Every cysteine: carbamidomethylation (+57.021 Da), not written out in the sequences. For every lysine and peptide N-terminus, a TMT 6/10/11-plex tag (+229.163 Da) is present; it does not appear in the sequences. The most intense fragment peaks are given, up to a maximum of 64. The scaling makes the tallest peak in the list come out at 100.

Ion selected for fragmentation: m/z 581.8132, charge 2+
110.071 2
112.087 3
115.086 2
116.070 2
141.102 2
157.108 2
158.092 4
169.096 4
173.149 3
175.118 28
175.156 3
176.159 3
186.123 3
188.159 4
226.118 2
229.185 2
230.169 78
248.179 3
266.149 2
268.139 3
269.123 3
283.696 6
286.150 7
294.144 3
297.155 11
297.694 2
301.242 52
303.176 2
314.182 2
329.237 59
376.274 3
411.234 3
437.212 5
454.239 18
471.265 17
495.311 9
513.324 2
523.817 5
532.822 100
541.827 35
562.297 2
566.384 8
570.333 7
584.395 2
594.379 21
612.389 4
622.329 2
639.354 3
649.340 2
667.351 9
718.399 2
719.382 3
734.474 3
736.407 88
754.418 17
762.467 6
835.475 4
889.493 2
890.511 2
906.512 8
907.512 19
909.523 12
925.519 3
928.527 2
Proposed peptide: VPS[+79.9663]VPAQR (high)
Calculated monoisotopic mass: 1161.6110 Da
Precursor error: +0.7 ppm
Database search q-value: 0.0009
Measured neutral mass: 1161.612 Da
Order not shown by the fragments: P2-S3, P5-A6
Matched peaks: 175.118 [y1] | 303.176 [y2] | 471.265 [y4] | 570.333 [y5] | 329.237 [b1] | 157.108 [y1-H2O] | 158.092 [y1-NH3] | 286.150 [y2-NH3] | 454.239 [y4-NH3] | 639.354 [y6-H3PO4] | 736.407 [y7-H3PO4] | 495.311 [b3-H3PO4] | 594.379 [b4-H3PO4] | 762.467 [b6-H3PO4] | 301.242 [a1] | 532.822 [precursor-H3PO4++] | 141.102 [int(PA-CO)] | 169.096 [int(PA)] | 297.155 [int(PAQ)] | 112.087 [imm(R-NH3)] | 230.169 [whole tag]

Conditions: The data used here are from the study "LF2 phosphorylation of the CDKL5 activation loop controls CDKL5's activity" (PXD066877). The biological source of the sample is Chlamydomonas reinhardtii. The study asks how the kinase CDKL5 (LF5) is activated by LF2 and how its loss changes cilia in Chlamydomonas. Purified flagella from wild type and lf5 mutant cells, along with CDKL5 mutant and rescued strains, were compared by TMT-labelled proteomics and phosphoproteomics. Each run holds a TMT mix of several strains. Conditions of this sample: method: TMT 6-plex, Q Exactive Plus. Proteins were subjected to digestion with trypsin. Fragment ions were generated by HCD.